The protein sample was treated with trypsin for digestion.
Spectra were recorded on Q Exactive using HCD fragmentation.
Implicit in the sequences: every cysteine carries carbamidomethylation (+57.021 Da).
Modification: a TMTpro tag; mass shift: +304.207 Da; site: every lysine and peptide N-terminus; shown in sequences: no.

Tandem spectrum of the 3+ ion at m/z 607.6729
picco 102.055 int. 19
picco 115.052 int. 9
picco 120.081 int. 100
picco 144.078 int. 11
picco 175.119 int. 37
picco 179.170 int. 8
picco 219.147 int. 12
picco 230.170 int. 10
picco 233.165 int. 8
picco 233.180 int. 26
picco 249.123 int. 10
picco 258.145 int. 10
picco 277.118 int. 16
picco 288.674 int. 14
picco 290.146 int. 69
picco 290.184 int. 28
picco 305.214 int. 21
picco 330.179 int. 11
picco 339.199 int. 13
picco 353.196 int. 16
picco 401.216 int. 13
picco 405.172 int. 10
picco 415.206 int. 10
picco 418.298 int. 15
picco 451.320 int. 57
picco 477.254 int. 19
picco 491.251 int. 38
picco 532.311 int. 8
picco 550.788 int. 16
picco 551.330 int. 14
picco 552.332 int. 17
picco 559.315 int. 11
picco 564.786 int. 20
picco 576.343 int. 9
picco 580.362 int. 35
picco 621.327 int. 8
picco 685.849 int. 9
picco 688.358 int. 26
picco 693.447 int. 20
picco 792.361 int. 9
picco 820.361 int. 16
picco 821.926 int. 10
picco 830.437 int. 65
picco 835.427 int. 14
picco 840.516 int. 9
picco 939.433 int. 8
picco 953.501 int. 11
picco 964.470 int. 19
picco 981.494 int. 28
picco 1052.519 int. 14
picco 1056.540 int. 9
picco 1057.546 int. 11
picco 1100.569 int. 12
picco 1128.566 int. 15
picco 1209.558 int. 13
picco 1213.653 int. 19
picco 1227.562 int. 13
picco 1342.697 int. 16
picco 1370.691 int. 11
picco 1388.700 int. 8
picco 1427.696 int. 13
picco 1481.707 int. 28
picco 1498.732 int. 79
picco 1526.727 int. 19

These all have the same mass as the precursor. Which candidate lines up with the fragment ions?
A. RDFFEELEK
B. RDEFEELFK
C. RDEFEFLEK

Answer: C, RDEFEFLEK. The number of matched b and y ions is 10 for A, 9 for B and 14 for C.

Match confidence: near certain, 99%
Fragment annotation: 102.055 is E immonium | 120.081 is F immonium | 288.674 is b(2)^2+ | 305.214 is intact tag | 353.196 is b(3)^2+ | 451.320 is y(1) | 491.251 is b(5)^2+ | 559.315 is b(2)-NH3 | 564.786 is b(6)^2+ | 576.343 is b(2) | 580.362 is y(2) | 621.327 is b(7)^2+ | 685.849 is b(8)^2+ | 688.358 is b(3)-NH3 | 693.447 is y(3) | 835.427 is b(4)-NH3 | 840.516 is y(4) | 953.501 is a(5) | 964.470 is b(5)-NH3 | 981.494 is b(5) | 1100.569 is a(6) | 1128.566 is b(6) | 1342.697 is y(8)-H2O | 1370.691 is b(8)